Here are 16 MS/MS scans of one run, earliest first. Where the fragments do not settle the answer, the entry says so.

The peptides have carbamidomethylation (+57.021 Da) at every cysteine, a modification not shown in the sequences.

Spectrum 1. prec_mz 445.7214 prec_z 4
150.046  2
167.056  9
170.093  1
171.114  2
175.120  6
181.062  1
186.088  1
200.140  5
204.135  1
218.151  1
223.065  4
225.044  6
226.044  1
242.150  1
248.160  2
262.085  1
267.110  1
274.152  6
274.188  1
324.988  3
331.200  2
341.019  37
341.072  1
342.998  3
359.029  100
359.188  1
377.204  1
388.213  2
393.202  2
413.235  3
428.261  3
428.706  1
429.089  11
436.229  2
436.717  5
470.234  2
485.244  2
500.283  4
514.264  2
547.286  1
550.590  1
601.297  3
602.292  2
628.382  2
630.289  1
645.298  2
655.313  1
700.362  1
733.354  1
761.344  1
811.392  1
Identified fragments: y2 at 248.160, y3 at 377.204, y4 at 514.264, y5 at 601.297, y6 at 700.362, y11++ at 655.313, y7-NH3 at 811.392, y8-NH3++ at 470.234
Hits: {"LKDNTDHQQVSHETK": "90%"}

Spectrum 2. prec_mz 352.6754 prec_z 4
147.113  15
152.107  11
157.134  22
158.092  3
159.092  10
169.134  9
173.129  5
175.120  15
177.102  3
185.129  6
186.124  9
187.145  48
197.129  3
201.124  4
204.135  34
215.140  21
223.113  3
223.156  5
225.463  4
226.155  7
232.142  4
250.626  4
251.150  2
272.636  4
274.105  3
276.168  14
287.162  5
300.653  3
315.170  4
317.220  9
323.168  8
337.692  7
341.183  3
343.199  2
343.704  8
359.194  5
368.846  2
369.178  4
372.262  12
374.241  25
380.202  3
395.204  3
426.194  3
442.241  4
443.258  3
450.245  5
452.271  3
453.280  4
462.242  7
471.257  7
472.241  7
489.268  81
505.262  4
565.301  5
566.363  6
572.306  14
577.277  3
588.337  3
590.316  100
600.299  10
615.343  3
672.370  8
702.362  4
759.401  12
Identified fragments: y1 at 175.120, y2 at 276.168, y3 at 462.242, y4 at 577.277, b5 at 565.301, b6 at 702.362, y1-NH3 at 158.092, y3-NH3++ at 223.113, immonium W at 159.092
Hits: {"HKADIHEDWTR": "90%"}
Another precursor seems to contribute: AIISGGADPKK (3+, m/z 352.87): y1 at 147.113, b2 at 185.129, y3 at 372.262, y6 at 615.343, y7 at 672.370, y8 at 759.401

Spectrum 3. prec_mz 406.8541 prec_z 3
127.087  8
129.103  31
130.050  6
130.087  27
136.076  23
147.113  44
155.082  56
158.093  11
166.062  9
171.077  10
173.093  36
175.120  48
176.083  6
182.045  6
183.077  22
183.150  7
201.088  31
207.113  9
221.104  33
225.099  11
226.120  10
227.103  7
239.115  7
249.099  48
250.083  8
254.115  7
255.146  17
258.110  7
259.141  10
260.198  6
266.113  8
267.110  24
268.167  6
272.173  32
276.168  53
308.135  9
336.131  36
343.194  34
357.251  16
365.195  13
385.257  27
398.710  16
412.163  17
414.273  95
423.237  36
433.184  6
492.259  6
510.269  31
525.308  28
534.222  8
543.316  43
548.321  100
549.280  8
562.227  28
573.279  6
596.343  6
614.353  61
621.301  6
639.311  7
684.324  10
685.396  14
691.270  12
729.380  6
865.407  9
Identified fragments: y1 at 175.120, y2 at 276.168, y3 at 423.237, y4 at 510.269, y5 at 639.311, y7 at 865.407, y1-NH3 at 158.093, y2-NH3 at 259.141, y4-H2O at 492.259, y5-H2O at 621.301, b3-H2O at 336.131, b4-H2O at 433.184, b5-H2O at 562.227, b6-H2O at 691.270
Hits: {"ESHPEESFTR": "80%", "EHSPEESFTR": "5%"}
Two adjacent residues could be the other way round.
Another precursor seems to contribute: EAAEGPLK (2+, m/z 407.72): y1 at 147.113, b2 at 201.088, y2 at 260.198, y3 at 357.251, y4 at 414.273, y5 at 543.316, y6 at 614.353

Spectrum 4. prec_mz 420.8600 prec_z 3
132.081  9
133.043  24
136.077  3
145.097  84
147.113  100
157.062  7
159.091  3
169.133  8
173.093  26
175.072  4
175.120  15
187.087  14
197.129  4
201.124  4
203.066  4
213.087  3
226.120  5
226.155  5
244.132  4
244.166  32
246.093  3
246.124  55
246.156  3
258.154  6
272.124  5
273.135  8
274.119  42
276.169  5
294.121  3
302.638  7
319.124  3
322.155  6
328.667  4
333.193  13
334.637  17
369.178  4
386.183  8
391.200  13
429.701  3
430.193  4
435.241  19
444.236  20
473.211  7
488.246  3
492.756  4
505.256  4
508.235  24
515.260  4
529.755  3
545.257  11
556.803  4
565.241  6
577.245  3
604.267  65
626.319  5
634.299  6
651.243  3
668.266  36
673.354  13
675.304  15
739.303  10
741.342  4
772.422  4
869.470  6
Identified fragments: y1 at 175.120, y4 at 505.256, y5 at 634.299, y6++ at 386.183, y7++ at 429.701, y8++ at 473.211, y9++ at 529.755, b2 at 203.066, a2 at 175.072, immonium C(cam) at 133.043
Hits: {"SDLSSHECGIR": "90%"}

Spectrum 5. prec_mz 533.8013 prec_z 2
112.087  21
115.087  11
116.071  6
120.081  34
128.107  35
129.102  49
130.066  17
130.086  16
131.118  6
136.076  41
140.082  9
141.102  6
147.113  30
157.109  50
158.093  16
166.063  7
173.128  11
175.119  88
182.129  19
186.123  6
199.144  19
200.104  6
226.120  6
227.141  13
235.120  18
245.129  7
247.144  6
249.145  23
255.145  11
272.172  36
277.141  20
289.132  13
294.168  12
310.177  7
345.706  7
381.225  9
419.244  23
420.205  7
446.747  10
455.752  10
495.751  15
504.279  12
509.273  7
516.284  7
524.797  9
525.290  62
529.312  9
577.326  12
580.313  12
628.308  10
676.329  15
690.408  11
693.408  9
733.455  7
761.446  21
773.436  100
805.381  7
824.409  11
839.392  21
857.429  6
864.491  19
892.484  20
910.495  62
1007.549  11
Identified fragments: y1 at 175.119, y7 at 773.436, y8 at 910.495, y8++ at 455.752, b2 at 294.168, b5 at 577.326, b6 at 690.408, b6++ at 345.706, b7 at 761.446, b7++ at 381.225, b8 at 892.484, b8++ at 446.747, y1-H2O at 157.109, y1-NH3 at 158.093, y2-NH3 at 289.132, b2-NH3 at 277.141, a8 at 864.491, prec-H2O++ at 524.797, prec-NH3++ at 525.290, immonium R-NH3 at 112.087
Hits: {"RHPSVLAMR": "99%"}

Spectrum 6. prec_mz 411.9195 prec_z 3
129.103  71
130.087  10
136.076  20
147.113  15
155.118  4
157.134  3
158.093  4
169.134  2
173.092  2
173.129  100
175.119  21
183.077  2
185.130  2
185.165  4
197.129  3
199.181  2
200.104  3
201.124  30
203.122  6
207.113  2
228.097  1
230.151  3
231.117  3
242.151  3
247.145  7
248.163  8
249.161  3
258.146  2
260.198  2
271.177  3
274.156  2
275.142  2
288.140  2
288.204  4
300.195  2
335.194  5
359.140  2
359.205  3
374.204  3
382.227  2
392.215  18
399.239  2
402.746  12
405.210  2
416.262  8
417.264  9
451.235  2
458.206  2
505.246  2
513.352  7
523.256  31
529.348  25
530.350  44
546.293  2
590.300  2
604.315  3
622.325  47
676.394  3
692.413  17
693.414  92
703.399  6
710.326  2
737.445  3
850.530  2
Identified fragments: y1 at 175.119, y4 at 513.352, y6 at 737.445, y7 at 850.530, b2 at 200.104, y1-NH3 at 158.093, b2-NH3 at 183.077, b7-H2O at 703.399
Hits: {"AQALLSHPLKR": "90%"}
Another precursor seems to contribute: SLVMGSTK (2+, m/z 411.72): y1 at 147.113, b2 at 201.124, y2 at 248.163, b3 at 300.195, y3 at 335.194, y4 at 392.215, y5 at 523.256, y6 at 622.325

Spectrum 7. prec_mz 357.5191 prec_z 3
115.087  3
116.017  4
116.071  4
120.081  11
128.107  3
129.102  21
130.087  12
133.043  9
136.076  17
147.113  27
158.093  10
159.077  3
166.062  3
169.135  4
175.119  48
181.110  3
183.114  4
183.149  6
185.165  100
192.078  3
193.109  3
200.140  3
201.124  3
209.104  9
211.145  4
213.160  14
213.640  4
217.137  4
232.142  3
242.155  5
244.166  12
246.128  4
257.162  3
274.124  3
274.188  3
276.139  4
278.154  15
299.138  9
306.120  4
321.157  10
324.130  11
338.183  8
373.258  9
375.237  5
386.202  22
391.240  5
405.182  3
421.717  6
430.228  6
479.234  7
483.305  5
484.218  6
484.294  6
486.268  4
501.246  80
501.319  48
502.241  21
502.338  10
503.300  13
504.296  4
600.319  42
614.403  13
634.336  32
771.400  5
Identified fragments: y1 at 175.119, y3 at 375.237, y4 at 503.300, y5 at 634.336, y6 at 771.400, y6++ at 386.202, y7++ at 421.717, y8++ at 479.234, y1-NH3 at 158.093, y4-NH3 at 486.268, a2 at 201.124
Hits: {"LDAHMQSLR": "99%"}

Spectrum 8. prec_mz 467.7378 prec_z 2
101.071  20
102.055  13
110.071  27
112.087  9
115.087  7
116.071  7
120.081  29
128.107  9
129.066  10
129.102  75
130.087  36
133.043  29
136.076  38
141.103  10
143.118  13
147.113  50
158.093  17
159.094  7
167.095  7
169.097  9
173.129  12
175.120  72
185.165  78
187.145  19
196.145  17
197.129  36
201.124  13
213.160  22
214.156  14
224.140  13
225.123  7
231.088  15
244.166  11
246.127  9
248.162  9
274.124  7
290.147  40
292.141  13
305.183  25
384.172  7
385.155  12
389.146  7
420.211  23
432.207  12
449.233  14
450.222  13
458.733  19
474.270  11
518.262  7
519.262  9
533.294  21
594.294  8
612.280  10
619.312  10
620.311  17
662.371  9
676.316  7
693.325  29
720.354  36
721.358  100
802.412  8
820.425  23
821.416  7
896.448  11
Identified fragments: y1 at 147.113, y2 at 248.162, y3 at 305.183, y4 at 420.211, y5 at 533.294, y6 at 693.325, y1-H2O at 129.102, y1-NH3 at 130.087, b2-H2O at 224.140, b2-NH3 at 225.123, b3-H2O at 384.172, b3-NH3 at 385.155, b5-H2O at 612.280, a1 at 101.071, a2 at 214.156, prec-H2O++ at 458.733, immonium C(cam) at 133.043
Hits: {"QLCLDGTK": "99%"}

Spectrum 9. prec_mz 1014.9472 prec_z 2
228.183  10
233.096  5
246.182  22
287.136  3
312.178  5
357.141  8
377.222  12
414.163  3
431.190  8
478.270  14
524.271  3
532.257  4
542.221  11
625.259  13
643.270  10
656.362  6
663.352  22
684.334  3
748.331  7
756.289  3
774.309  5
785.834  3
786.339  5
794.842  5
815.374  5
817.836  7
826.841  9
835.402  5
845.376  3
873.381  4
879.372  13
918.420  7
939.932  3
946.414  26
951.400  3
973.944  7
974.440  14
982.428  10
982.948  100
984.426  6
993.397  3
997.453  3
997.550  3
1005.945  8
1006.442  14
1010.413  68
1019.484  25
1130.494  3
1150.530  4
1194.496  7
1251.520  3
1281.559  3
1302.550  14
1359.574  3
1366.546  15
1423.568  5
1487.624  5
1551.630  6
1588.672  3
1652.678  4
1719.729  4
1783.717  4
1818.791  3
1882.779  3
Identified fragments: y2 at 246.182, y3 at 377.222, y4 at 478.270, y6 at 663.352, y8 at 835.402, y10 at 1019.484, y11 at 1150.530, y12 at 1281.559, b4 at 532.257, b6 at 748.331, b7 at 879.372, b8 at 1010.413, b10 at 1194.496, b11 at 1251.520, b12 at 1366.546, b13 at 1423.568, b14 at 1551.630, b15 at 1652.678, b15++ at 826.841, b16 at 1783.717, b17 at 1882.779, b6-CH4SO at 684.334, b7-CH4SO at 815.374, b8-CH4SO at 946.414, b10-CH4SO at 1130.494, b12-CH4SO at 1302.550, b13-CH4SO at 1359.574, b14-CH4SO at 1487.624, b15-CH4SO at 1588.672, b15-H2O++ at 817.836, b17-CH4SO at 1818.791, a2 at 228.183, prec-CH4SO++ at 982.948, prec-H2O++ at 1005.945, prec-NH3++ at 1006.442, internal-TM at 233.096, internal-GQT at 287.136, internal-PSGD at 357.141, internal-PSGDG at 414.163, internal-PSGDGQ at 542.221
Hits: {"RVM(+15.99)ESEMMPSGDGQTMVK": "99%"}

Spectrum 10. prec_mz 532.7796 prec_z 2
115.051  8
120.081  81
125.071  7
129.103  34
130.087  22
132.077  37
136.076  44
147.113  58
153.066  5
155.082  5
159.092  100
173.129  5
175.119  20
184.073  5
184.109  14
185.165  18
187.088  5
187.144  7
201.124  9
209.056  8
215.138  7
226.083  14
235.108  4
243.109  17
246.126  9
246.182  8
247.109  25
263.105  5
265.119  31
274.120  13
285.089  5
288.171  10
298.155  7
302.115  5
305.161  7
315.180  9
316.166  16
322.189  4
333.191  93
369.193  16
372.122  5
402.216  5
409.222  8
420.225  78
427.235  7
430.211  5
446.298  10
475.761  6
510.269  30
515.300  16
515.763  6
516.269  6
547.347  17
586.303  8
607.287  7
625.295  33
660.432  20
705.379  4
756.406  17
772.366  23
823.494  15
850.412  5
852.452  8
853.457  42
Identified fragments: y1 at 175.119, y2 at 322.189, y4 at 586.303, y6 at 756.406, y7 at 853.457, y7++ at 427.235, y8++ at 475.761, y2-NH3 at 305.161, a2 at 184.109, immonium F at 120.081, immonium Y at 136.076
Hits: {"NPPGITYFR": "99%"}

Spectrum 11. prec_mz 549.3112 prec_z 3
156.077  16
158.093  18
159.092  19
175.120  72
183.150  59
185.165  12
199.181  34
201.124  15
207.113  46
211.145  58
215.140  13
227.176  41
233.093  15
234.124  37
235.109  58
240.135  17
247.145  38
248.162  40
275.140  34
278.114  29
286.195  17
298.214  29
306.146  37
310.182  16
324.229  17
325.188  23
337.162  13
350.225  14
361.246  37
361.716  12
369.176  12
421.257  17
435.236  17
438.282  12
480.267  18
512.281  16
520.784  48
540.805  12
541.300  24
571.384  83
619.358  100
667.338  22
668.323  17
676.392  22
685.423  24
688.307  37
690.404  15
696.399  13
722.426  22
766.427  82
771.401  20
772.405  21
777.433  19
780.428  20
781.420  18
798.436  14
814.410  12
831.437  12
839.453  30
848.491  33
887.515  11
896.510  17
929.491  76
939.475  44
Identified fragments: y2 at 248.162, y3 at 361.246, y5 at 571.384, y5++ at 286.195, y6 at 685.423, y7 at 848.491, b7 at 798.436, b2-NH3 at 240.135, b3-NH3 at 369.176, b6-H2O at 667.338, b6-NH3 at 668.323, b7-H2O at 780.428, b7-NH3 at 781.420
Hits: {"QKELEGIYNPIITK": "90%"}

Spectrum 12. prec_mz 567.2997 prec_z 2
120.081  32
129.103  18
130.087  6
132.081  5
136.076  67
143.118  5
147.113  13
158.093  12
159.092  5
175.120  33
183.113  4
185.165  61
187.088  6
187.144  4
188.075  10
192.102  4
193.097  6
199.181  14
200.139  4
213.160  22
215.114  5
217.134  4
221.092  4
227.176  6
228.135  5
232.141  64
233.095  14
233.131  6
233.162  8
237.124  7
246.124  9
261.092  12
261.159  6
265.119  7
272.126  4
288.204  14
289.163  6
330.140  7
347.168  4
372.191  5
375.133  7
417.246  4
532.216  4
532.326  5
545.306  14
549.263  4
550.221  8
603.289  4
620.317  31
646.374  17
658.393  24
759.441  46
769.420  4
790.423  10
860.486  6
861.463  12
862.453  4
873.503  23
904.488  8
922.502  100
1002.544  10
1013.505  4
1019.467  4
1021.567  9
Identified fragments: y1 at 175.120, y2 at 288.204, y4 at 532.326, y5 at 646.374, y7 at 873.503, y8 at 1002.544, b2 at 261.092, b3 at 375.133, y1-NH3 at 158.093, a2 at 233.095
Hits: {"MENINMIIR": "90%"}

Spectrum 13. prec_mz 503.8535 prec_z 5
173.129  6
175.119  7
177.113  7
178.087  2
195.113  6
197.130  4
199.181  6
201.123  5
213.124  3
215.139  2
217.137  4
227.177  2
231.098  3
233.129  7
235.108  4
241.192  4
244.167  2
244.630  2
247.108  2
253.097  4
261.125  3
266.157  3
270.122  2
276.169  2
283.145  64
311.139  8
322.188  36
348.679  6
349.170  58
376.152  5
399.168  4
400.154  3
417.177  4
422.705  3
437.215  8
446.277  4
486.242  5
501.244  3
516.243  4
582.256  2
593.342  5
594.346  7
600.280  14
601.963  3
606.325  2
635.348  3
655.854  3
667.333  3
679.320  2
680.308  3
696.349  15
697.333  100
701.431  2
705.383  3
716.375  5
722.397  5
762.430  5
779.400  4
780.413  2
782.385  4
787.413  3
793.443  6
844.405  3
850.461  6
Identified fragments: y6 at 716.375, y7 at 787.413, y16+++ at 601.963, y18+++ at 667.333, b3 at 417.177, b4 at 516.243, b2-H2O at 270.122, b3-H2O at 399.168
Hits: {"WTEVPVADHVETLNHAFDVAHK": "60%"}

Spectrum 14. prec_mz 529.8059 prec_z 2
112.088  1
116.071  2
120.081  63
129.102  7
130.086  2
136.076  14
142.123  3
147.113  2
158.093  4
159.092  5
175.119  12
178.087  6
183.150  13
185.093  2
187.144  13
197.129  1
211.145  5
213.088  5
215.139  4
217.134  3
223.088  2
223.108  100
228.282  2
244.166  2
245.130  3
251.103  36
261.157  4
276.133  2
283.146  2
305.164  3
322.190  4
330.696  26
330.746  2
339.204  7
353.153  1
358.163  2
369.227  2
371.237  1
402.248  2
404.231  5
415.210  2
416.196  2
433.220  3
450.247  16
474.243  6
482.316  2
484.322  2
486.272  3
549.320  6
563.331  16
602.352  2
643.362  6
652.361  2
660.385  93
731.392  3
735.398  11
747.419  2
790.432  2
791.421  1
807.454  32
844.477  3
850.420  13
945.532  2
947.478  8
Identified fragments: y1 at 147.113, y2 at 261.157, y4++ at 244.166, y5 at 602.352, y6 at 731.392, y7 at 844.477, y8 at 945.532, b2 at 215.139, y1-H2O at 129.102, y1-NH3 at 130.086, b2-H2O at 197.129, a2 at 187.144
Hits: {"LTIEDLINK": "90%"}
Another precursor seems to contribute: SYFPIQFR (2+, m/z 529.28): y1 at 175.119, b2 at 251.103, y2 at 322.190, y3 at 450.247, y4 at 563.331, y5 at 660.385, y6 at 807.454

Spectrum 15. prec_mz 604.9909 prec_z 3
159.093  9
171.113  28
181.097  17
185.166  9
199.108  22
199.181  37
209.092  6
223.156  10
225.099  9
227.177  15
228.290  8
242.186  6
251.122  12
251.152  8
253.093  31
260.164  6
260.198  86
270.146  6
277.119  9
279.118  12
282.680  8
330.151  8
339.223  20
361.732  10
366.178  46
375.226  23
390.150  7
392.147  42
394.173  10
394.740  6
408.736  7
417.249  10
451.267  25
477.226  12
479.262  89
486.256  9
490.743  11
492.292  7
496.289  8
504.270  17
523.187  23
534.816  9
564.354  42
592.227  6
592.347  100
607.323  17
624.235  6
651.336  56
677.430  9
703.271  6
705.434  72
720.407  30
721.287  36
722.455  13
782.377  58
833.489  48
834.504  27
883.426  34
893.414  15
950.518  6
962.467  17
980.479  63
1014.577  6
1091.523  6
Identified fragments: y2 at 260.198, y3 at 375.226, y4 at 504.270, y5 at 651.336, y6 at 782.377, y7 at 883.426, y8 at 980.479, y8++ at 490.743, b2 at 227.177, b4 at 479.262, b5 at 592.347, b6 at 705.434, b7 at 833.489, b7++ at 417.249, y2-H2O at 242.186, y4-H2O at 486.256, y8-H2O at 962.467, b7-NH3++ at 408.736, a2 at 199.181, a4 at 451.267, a5 at 564.354, internal-PT-CO at 171.113, internal-PT-H2O at 181.097, internal-PT at 199.108, internal-HI-CO at 223.156, internal-DH-CO at 225.099, internal-MF-CO at 251.122, internal-HI at 251.152, internal-DH at 253.093, internal-FE at 277.119, internal-MF at 279.118, internal-PTM at 330.151, internal-LDH at 366.178, internal-FED at 392.147, internal-HILQ at 492.292, internal-MFED at 523.187, internal-PTMFED at 721.287
Hits: {"LLDHILQPTMFEDIK": "99%"}

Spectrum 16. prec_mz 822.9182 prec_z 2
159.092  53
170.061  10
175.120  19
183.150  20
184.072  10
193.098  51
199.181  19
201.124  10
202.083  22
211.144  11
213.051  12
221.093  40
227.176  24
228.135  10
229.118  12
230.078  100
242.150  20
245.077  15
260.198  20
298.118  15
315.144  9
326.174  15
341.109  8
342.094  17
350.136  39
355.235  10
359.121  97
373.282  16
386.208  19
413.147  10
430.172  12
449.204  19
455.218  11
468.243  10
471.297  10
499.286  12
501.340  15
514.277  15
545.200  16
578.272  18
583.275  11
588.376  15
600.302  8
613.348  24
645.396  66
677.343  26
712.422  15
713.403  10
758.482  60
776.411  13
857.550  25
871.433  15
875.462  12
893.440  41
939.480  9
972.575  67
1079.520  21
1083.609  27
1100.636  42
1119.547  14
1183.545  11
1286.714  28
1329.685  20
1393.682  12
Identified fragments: y2 at 260.198, y3 at 373.282, y5 at 501.340, y6 at 588.376, y7 at 645.396, y8 at 758.482, y9 at 857.550, y10 at 972.575, y11 at 1100.636, y12 at 1286.714, b2 at 230.078, b3 at 359.121, b4 at 545.200, y11-NH3 at 1083.609, b2-NH3 at 213.051, b3-H2O at 341.109, b3-NH3 at 342.094, a2 at 202.083, internal-LL-CO at 199.181, internal-LL at 227.176, internal-GAL at 242.150, internal-DE at 245.077, internal-WQ at 315.144, internal-GALL at 355.235, internal-WQD at 430.172, immonium W at 159.092
Hits: {"NDEWQDVLGSGALLK": "99%"}

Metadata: The sample originates from Bombyx mori. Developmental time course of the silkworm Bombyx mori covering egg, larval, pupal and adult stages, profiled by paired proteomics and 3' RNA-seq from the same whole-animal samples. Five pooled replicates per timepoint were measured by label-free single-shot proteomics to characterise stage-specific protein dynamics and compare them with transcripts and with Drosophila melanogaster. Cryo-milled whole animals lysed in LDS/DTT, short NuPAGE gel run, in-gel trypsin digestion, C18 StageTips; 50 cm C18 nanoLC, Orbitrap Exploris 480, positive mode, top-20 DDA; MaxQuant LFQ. Conditions of this sample: material: whole animal; time: pupa, day 3 post-pupation; stage: pupa. Digestion enzyme: trypsin. Acquisition: HCD on Orbitrap Exploris 480.